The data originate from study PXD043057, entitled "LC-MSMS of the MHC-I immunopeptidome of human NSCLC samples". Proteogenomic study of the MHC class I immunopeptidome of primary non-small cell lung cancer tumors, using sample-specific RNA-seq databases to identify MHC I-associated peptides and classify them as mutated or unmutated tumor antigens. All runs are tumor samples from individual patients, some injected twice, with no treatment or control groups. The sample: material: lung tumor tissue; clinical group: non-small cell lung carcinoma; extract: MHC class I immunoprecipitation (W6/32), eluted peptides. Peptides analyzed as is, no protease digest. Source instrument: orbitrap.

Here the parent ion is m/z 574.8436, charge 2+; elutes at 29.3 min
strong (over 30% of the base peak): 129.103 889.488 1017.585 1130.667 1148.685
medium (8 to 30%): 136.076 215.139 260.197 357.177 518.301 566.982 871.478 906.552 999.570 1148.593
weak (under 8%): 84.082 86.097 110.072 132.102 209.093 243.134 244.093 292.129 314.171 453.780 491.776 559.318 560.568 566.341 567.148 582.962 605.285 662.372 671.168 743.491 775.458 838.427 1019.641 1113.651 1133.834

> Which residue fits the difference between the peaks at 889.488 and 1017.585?
Between the peaks lies a gap of 128.097, matching lysine (K), for which the residue mass is 128.095.

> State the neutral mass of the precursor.
The m/z less the proton mass (1.00728), all multiplied by 2, is 1147.673 Da.

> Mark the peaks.
  1148.685 precursor
  889.488 b7
  1017.585 b8
  999.570 b8-H2O
  906.552 y7
  215.139 a2
  260.197 y2
  136.076 Imm-Y
  871.478 b7-H2O
  84.082 Imm-K-NH3
  86.097 Imm-L/I
  243.134 b2
  453.780 y7++
  1019.641 y8
  743.491 y6
  132.102 y1

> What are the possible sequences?
ELYQRAKKL [99%]